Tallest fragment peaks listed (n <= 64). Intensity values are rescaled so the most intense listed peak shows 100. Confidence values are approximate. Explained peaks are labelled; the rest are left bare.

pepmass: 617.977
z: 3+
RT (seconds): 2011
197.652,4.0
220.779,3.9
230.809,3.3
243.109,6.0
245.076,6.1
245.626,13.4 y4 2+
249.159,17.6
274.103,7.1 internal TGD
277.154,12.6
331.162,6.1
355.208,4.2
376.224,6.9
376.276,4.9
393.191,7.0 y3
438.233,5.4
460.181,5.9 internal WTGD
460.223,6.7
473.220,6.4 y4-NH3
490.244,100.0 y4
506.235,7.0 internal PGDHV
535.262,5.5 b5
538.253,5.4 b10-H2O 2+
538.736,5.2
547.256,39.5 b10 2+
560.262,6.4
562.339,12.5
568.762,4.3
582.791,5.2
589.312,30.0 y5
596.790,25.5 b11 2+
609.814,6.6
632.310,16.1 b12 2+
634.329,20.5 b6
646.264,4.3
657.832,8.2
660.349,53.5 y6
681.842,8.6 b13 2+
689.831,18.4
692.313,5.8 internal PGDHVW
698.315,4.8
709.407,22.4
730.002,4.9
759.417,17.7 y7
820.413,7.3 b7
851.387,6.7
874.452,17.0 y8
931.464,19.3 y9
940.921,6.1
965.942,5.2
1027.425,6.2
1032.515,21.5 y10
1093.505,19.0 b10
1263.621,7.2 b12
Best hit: KPGDHVWTGDVAVPMSR - 0.99
PTMs: none; Matched intensity: 68%; Cleavages seen: 10 of 16; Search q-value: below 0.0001; Taxon: Chaetomium thermophilum; Observed mass: 1850.909 Da; Residues the ladder does not order: K1-H5, M15-R17

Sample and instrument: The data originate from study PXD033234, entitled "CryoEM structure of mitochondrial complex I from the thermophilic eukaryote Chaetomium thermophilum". Organism of origin: Thermochaetoides thermophila. Experimental condition: material: purified mitochondrial complex I. The protein sample was treated with trypsin for digestion. Run on Orbitrap Fusion Lumos, fragmented with HCD.